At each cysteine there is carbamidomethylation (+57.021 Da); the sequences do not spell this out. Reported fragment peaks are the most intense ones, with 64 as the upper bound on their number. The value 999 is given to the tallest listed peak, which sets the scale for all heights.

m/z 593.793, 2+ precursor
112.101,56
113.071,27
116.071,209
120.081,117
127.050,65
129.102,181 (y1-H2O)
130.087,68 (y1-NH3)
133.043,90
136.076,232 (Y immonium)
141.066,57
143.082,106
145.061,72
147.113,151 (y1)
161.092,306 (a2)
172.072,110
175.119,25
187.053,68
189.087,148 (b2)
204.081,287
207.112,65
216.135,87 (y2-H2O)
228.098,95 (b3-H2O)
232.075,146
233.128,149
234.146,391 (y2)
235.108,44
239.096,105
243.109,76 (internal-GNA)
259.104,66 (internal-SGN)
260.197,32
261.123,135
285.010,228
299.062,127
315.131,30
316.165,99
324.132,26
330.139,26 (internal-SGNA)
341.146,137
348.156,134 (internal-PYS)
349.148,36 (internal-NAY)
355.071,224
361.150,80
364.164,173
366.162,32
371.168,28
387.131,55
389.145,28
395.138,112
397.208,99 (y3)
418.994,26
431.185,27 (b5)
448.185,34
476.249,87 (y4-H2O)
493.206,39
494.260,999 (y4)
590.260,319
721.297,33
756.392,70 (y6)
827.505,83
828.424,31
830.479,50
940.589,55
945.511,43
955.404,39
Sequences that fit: {"TSGNAYVPYSK": 0.99}
Elemental formula: C53H79N13O18
Monoisotopic mass: 1185.5666 Da
Cleavages seen: 6 of 10
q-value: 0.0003
Source protein: Cytidine deaminase (cdd, S5ZPX8)
Position in protein: 17-27
Observed mass: 1185.571 Da
Stretches of unproven order: T1-S2, G3-A5, Y6-V7
Probably mixed in: CAYAMPECGK, charge 2, m/z 593.74; its peaks: b2 232.075, y3 364.164, b3 395.138, y4 493.206, y5 590.260, y6 721.297, y8 955.404

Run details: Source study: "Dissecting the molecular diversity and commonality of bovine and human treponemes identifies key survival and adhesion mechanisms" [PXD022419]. The sample: organism: Treponema pedis; material: cell pellet. Enzyme: trypsin. Data acquired on Q Exactive.